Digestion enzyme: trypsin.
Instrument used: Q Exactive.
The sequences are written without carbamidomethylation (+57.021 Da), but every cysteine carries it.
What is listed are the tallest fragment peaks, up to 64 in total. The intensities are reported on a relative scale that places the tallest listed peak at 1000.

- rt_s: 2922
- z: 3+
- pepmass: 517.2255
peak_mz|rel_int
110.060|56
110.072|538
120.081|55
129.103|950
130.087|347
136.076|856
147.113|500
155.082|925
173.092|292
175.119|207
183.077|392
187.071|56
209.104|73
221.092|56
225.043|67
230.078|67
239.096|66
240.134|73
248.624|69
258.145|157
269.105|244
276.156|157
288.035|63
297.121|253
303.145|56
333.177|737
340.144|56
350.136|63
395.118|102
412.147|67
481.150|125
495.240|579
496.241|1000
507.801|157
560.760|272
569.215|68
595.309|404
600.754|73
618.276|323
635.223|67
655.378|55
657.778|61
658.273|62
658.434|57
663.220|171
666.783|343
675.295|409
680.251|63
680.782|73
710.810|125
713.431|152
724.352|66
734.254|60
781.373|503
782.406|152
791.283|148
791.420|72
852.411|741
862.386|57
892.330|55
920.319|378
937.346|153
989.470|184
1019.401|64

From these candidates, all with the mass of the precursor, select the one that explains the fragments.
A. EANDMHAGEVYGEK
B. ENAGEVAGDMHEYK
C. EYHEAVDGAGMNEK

Option A, EANDMHAGEVYGEK.

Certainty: 99%
Assigned peaks: y4 = 496.241, y1-H2O = 129.103, Y immonium = 136.076, y8 = 852.411, y3 = 333.177, y9 2+ = 495.240, H immonium = 110.072, y7 = 781.373, y1 = 147.113, y12 2+ = 675.295, y5 = 595.309, b2-H2O = 183.077, y1-NH3 = 130.087, y12-NH3 2+ = 666.783, y11 2+ = 618.276, a2 = 173.092, y10 2+ = 560.760, b3-H2O = 297.121, internal-MH = 269.105, y9 = 989.470, y2-H2O = 258.145, y2 = 276.156, b9-H2O = 937.346, y13 2+ = 710.810, internal-HA = 209.104, y4 2+ = 248.624, b4-H2O = 412.147, internal-ND = 230.078, y6 = 724.352, internal-YGE = 350.136, b6-H2O = 680.251, internal-MHA = 340.144, internal-YG = 221.092, internal-GE = 187.071